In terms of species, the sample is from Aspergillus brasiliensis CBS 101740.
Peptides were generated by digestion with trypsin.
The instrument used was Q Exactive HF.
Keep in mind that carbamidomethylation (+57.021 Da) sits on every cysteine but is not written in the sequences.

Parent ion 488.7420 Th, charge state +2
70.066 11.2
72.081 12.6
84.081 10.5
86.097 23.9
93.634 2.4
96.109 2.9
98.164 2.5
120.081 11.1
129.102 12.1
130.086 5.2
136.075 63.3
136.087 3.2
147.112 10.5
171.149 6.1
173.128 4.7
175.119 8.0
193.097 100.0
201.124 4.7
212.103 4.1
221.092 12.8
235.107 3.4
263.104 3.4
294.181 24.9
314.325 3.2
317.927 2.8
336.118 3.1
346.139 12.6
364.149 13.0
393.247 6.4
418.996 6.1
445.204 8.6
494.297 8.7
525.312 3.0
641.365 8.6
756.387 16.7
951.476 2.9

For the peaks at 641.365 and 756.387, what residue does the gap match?
For a gap of 115.022, the match is aspartate (D), with residue mass 115.027.

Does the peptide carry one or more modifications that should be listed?
Negative.

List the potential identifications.
GYDFTVFK
Match confidence: 0.99

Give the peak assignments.
* 72.081 = immonium V
* 84.081 = immonium K-17
* 120.081 = immonium F
* 129.102 = y1-18
* 130.086 = y1-17
* 136.075 = immonium Y
* 147.112 = y1
* 173.128 = internal-TV-28
* 193.097 = a2
* 201.124 = internal-TV
* 221.092 = b2
* 235.107 = internal-DF-28
* 263.104 = internal-DF
* 294.181 = y2
* 336.118 = b3
* 346.139 = internal-DFT-18
* 364.149 = internal-DFT
* 393.247 = y3
* 494.297 = y4
* 641.365 = y5
* 756.387 = y6

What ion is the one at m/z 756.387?
The peak at m/z 756.387 is assigned to y6, which represents the last 6 residues (DFTVFK), charge 1+.